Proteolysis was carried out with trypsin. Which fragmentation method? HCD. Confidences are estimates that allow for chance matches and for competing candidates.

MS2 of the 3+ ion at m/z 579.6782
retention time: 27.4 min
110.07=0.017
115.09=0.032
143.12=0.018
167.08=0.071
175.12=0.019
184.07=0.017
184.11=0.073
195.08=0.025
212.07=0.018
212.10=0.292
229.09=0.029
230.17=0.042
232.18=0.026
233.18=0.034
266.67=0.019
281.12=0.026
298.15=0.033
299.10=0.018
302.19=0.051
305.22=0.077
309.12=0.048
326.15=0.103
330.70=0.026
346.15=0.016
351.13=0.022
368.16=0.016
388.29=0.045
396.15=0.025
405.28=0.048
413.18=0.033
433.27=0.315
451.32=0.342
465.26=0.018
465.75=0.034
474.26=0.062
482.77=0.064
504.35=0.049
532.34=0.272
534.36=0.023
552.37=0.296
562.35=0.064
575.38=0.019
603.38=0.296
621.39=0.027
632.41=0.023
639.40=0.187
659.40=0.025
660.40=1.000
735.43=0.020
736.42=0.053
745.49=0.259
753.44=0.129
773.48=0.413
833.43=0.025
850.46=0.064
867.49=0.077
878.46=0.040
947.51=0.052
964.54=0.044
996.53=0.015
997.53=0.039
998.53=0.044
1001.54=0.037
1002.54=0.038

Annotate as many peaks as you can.
  451.32 y1
  552.37 y2
  639.40 y3
  753.44 y4
  867.49 y5
  964.54 y6
  482.77 y6 2+
  433.27 b1
  532.34 b2
  603.38 b3
  660.40 b4
  773.48 b5
  534.36 y2-H2O
  621.39 y3-H2O
  735.43 y4-H2O
  736.42 y4-NH3
  850.46 y5-NH3
  947.51 y6-NH3
  474.26 y6-NH3 2+
  405.28 a1
  504.35 a2
  575.38 a3
  632.41 a4
  745.49 a5
  184.11 int PN-CO
  212.10 int PN
  229.09 int NN
  326.15 int PNN
  413.18 int PNNS
  305.22 intact tag

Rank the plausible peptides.
(tmtpro)-QVAGLPNNSTK(tmtpro) (99%)